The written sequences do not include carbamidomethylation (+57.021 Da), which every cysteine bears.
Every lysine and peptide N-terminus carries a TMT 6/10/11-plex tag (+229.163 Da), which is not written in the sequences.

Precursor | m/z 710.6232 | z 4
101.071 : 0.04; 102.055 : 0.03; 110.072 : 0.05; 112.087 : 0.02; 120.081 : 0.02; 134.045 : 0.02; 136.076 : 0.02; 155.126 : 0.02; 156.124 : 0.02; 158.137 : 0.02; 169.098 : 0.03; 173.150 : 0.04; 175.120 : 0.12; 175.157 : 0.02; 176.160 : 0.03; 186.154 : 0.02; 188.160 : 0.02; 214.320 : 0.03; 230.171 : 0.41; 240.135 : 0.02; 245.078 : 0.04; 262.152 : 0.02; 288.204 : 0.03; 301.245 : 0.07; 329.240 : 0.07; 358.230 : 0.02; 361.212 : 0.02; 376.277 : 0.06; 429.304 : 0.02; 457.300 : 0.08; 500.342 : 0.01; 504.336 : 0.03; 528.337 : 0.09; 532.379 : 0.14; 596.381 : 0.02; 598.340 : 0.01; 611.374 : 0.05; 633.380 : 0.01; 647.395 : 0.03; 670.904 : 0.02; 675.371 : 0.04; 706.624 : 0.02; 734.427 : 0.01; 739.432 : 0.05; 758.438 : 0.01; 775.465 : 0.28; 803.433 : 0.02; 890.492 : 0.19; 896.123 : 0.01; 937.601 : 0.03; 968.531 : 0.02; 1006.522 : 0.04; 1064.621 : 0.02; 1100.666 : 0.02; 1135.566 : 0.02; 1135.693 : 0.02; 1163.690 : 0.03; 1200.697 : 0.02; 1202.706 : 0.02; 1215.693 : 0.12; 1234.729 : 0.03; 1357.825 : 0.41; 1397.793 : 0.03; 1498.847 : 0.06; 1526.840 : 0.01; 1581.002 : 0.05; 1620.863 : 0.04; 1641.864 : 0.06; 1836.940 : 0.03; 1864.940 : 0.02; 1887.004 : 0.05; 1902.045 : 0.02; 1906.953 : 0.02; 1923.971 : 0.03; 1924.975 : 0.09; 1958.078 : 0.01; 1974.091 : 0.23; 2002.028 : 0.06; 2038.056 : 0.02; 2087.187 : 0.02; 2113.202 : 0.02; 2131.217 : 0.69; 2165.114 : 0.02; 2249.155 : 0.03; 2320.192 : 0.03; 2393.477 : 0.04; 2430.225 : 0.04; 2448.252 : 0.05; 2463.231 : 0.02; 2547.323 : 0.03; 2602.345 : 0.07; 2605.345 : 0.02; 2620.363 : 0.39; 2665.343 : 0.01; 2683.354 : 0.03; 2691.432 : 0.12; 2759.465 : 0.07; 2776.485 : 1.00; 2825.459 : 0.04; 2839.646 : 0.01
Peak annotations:
175.120	y1 +R
532.379	y2 +K
775.465	y4 +NE
890.492	y5 +D
1620.863	y9
1836.940	y11 +SE
1923.971	y12 +S
2165.114	y14 +QI
329.240	b1 +V
457.300	b2 +Q
528.337	b3 +A
675.371	b4 +M[Oxidation]
803.433	b5 +Q
758.438	y4-NH3
1906.953	y12-NH3
611.374	b4-CH4SO
739.432	b5-CH4SO
301.245	a1
429.304	a2
500.342	a3
101.071	imm(Q)
102.055	imm(E)
112.087	imm(R-NH3)
230.171	tag ion
Peptide matches:
1. VQAM[Oxidation]QISSEKEEDDNEKR, 0.99
Modified residues: oxidation on M4; Bond coverage: 12 of 17; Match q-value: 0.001; From protein: Protein CDV3 homolog (CDV3, Q9UKY7); Position in protein: 100-117; Protein's organism: Homo sapiens

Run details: Organism of origin: Homo sapiens. Enzymatic digestion was performed using trypsin. The peptides were measured on Q Exactive HF-X. The software merged each recognised isotope cluster into one peak at charge 1.